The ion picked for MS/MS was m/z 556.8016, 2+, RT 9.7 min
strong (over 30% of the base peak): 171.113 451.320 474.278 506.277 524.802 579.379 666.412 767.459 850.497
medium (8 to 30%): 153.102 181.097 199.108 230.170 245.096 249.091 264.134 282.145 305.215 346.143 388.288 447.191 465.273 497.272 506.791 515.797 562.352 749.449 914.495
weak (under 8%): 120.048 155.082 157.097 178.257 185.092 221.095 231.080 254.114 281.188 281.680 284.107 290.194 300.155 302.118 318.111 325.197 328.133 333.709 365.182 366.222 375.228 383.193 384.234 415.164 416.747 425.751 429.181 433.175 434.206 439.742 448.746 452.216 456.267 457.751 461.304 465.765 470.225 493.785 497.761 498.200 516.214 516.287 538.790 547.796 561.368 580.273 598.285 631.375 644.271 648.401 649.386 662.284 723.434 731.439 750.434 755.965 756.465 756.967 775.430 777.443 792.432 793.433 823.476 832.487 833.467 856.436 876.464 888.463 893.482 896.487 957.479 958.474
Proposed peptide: TPM(+15.99)TSQK(+304.21)
Chance of being right: 99%
Other contenders: none in contention
Modifications: oxidation on M3 and a TMTpro tag on K7
Monoisotopic mass: 1111.5868 Da
Error: +1.7 ppm
Cleavages seen: 6 of 6
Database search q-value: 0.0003
From protein: Hydroxyacyl-coenzyme A dehydrogenase, mitochondrial (Hadh, Q61425)
Protein positions: 186-192
Protein's organism: Mus musculus
Precursor neutral mass: 1111.589 Da
Order not shown by the fragments: none
What each peak is: 171.113 = a2, 181.097 = b2-H2O, 199.108 = b2, 221.095 = int(M(+15.99)T-CO), 231.080 = int(M(+15.99)T-H2O), 245.096 = int(PM(+15.99)), 249.091 = int(M(+15.99)T), 282.145 = b3-CH4SO, 305.215 = tag ion, 328.133 = b3-H2O, 346.143 = b3, 375.228 = y4-H2O^2, 383.193 = b4-CH4SO, 384.234 = y4^2, 425.751 = y5-CH4SO^2, 429.181 = b4-H2O, 433.175 = int(PM(+15.99)TS), 447.191 = b4, 448.746 = y5-H2O^2, 451.320 = y1, 457.751 = y5^2, 470.225 = b5-CH4SO, 474.278 = y6-CH4SO^2, 497.272 = y6-H2O^2, 497.761 = y6-NH3^2, 506.277 = y6^2, 516.214 = b5-H2O, 524.802 = precursor-CH4SO^2, 547.796 = precursor-H2O^2, 561.368 = y2-H2O, 562.352 = y2-NH3, 579.379 = y2, 598.285 = b6-CH4SO, 644.271 = b6-H2O, 648.401 = y3-H2O, 649.386 = y3-NH3, 662.284 = b6, 666.412 = y3, 749.449 = y4-H2O, 750.434 = y4-NH3, 767.459 = y4, 850.497 = y5-CH4SO, 896.487 = y5-H2O, 914.495 = y5

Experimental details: Species sampled: Mus musculus. The protease used was trypsin. How were the spectra acquired? On Orbitrap Fusion Lumos, using HCD.